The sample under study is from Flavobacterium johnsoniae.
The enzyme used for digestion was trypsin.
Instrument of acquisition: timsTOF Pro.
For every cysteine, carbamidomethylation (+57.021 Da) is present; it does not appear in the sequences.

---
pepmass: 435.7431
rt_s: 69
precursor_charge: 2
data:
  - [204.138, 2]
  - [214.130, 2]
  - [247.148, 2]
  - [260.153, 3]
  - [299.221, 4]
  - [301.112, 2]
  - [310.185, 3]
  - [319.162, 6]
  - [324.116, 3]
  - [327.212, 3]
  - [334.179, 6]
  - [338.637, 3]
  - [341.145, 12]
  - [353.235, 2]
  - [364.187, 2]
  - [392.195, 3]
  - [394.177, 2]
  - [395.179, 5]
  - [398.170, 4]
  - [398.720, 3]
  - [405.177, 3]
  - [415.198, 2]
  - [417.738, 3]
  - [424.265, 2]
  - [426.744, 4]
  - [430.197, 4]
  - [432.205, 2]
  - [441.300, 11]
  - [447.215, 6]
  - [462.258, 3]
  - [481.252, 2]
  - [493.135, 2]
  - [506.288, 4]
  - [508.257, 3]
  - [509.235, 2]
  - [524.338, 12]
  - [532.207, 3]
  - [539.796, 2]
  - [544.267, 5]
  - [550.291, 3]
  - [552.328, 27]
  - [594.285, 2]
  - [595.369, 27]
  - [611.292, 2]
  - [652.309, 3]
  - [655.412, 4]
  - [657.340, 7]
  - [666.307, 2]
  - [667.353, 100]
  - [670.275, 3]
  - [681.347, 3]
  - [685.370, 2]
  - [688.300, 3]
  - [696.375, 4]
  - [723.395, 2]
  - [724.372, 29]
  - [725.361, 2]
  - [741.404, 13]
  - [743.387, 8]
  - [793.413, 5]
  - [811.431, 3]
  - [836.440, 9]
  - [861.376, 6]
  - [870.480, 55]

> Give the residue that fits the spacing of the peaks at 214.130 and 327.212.
A difference of 113.082 is observed; it matches leucine or isoleucine (L/I), residue mass 113.084.

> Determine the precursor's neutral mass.
It is 869.472 Da, since (m/z − 1.00728) × 2 gives that value.

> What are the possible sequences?
GRIPQN(+0.98)GK
How sure: near certain

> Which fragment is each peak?
667.35 -> b6; 870.48 -> p; 724.37 -> b7; 552.33 -> b5; 341.15 -> int PQN(+0.98); 334.18 -> b6 2+; 319.16 -> y3; 447.22 -> y4; 544.27 -> y5; 696.38 -> a7; 430.20 -> y4-NH3; 426.74 -> p-H2O 2+; 299.22 -> a3; 398.72 -> y7-NH3 2+; 310.19 -> b3-NH3; 327.21 -> b3; 204.14 -> y2; 214.13 -> b2; 424.27 -> b4; 301.11 -> int QN(+0.98)G

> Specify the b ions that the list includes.
b2, b3, b4, b5, b6 and b7.

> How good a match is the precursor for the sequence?
theoretical_mz=435.7432; error=-0.3 ppm.